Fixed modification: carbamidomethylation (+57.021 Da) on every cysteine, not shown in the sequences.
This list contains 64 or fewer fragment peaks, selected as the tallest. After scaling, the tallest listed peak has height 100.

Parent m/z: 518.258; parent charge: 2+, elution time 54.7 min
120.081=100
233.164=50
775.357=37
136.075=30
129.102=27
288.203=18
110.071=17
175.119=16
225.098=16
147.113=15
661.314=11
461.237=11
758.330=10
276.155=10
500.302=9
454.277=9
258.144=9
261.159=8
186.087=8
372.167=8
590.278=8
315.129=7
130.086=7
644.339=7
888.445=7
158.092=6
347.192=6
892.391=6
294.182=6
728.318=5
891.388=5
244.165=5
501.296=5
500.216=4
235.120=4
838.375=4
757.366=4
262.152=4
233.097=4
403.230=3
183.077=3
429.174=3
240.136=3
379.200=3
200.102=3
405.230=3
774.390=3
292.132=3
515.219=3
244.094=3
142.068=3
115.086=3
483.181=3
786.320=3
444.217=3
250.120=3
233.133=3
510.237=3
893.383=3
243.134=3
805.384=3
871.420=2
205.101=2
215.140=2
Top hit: FLNAENAQ[Deamidated]K, confident
Chemical formula: C45H70N12O16
Theoretical neutral mass: 1034.5033 Da
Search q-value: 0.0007
Protein match: Ran-specific GTPase-activating protein (Ranbp1, P34022)
Location: 142-150
Taxon: Mus musculus
Residues the ladder does not order: none
Assignments:
147.113  y1
276.155  y2
347.192  y3
461.237  y4
590.278  y5
661.314  y6
775.357  y7
888.445  y8
261.159  b2
129.102  y1-H2O
130.086  y1-NH3
258.144  y2-H2O
758.330  y7-NH3
871.420  y8-NH3
233.164  a2
158.092  internal NA-CO
186.087  internal NA
244.094  internal EN
315.129  internal NAE
429.174  internal NAEN
120.081  F immonium

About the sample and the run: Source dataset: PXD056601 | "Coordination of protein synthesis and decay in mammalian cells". This one is from Mus musculus. FASP digestion (TCEP reduction, iodoacetamide alkylation, trypsin/LysC), C18 StageTip desalting; nanoLC on 50 cm C18 column, 150 min gradient, Orbitrap Exploris 480, data-dependent HCD acquisition, label-free quantification. Digestion: trypsin. How were the spectra acquired? On Orbitrap Exploris 480, using HCD.